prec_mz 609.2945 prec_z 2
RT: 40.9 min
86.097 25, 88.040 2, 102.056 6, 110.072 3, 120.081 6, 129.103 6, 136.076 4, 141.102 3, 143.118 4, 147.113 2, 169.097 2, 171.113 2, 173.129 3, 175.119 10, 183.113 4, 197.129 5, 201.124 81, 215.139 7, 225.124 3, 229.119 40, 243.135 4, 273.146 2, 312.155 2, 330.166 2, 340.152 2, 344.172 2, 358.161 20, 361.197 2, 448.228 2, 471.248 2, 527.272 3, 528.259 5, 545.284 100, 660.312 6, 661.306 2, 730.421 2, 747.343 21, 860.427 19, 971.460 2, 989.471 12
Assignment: DLELSDPSWR
Match confidence: 99%
Formula: C53H80N14O19
Calculated monoisotopic mass: 1216.5724 Da
Precursor mass error: +1.7 ppm
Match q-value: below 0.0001
Order not fixed by the main ion series: D1-L2
Explained peaks: 545.284 [y4] | 201.124 [a2] | 229.119 [b2] | 86.097 [L/I immonium] | 747.343 [y6] | 358.161 [b3] | 860.427 [y7] | 989.471 [y8] | 175.119 [y1] | 215.139 [internal LE-CO] | 102.056 [E immonium] | 660.312 [y5] | 528.259 [y4-NH3] | 243.135 [internal LE] | 527.272 [y4-H2O] | 225.124 [internal LE-H2O] | 340.152 [b3-H2O] | 971.460 [y8-H2O] | 330.166 [a3] | 448.228 [y3] | 361.197 [y2] | 344.172 [y2-NH3] | 471.248 [b4] | 88.040 [a1]

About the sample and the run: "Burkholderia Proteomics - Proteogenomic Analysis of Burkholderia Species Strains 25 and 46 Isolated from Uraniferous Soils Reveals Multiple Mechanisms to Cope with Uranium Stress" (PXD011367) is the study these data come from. The material is from Burkholderia sp. H5.7(2011). Experimental condition: strain: SRS-46; genome: SAMN08567954; material: cells; treatment: uranyl nitrate; dose: 1000 µM uranium; time: 1 day; medium: 4 M medium with 0.04% yeast extract. The digesting enzyme was trypsin. Data were collected on Q Exactive.